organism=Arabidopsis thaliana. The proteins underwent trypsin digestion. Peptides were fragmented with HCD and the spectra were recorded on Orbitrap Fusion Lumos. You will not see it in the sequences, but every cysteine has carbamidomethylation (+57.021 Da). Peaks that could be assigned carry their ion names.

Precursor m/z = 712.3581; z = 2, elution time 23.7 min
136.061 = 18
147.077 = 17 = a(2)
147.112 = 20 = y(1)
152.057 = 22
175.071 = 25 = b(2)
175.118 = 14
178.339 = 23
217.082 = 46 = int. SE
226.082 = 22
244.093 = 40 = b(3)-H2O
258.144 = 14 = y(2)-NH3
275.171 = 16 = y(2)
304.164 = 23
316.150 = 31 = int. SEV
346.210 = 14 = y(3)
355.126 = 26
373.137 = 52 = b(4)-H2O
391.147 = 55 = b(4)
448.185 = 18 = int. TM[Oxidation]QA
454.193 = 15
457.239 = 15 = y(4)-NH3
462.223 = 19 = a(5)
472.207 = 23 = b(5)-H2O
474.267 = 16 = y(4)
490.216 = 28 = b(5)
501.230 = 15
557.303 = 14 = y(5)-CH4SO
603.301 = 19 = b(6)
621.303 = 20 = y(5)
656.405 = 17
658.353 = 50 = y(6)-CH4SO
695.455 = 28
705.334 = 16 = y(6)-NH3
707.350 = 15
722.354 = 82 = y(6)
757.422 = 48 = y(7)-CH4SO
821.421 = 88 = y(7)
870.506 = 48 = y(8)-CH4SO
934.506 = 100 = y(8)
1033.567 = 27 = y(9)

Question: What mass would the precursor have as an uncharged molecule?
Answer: 1422.702 Da; that is (m/z − 1.00728) times 2.

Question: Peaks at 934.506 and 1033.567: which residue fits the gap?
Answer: It works out to 99.061, which fits valine (V) (residue mass 99.068).

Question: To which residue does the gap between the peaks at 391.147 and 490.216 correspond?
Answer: gap=99.069; residue=valine (V); residue mass=99.068

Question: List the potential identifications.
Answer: SSSEVLVTM[Oxidation]QAQK (confident, 99%)

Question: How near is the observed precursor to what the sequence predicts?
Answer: Compared with the calculated m/z (712.3585), the error amounts to -0.6 ppm.